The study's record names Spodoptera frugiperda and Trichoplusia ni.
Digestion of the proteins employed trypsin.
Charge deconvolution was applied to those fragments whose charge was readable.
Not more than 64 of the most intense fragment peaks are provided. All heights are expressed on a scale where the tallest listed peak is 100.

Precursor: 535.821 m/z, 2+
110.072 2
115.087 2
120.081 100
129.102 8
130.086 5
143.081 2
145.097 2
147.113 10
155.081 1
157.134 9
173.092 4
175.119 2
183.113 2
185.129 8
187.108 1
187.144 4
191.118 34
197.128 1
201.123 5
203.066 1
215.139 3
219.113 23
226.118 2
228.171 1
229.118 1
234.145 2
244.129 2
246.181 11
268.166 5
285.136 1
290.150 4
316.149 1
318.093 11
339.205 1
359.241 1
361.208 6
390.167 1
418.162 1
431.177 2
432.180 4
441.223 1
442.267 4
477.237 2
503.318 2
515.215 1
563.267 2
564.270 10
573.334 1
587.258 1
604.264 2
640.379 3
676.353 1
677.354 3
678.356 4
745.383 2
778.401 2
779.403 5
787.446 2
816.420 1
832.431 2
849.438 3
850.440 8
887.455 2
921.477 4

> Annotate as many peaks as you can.
- 147.113: y1 +K
- 234.145: y2 +S
- 503.318: y5 +GVL
- 640.379: y6 +H
- 787.446: y7 +F
- 185.129: b2 +AI
- 129.102: y1-H2O
- 130.086: y1-NH3
- 157.134: a2
- 183.113: internal LS-H2O
- 201.123: internal LS
- 285.136: internal FH
- 441.223: internal VFHG
- 110.072: imm. H
- 120.081: imm. F

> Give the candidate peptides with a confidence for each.
AIVFHGVLSK (0.98)

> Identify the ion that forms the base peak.
m/z 120.081 is identified as imm. F, representing the immonium ion of phenylalanine.

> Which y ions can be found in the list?
y1, y2, y5, y6 and y7.

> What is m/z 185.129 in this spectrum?
m/z 185.129 is due to b2, that is, the first 2 residues (AI), charge 1+.

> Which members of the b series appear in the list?
b2.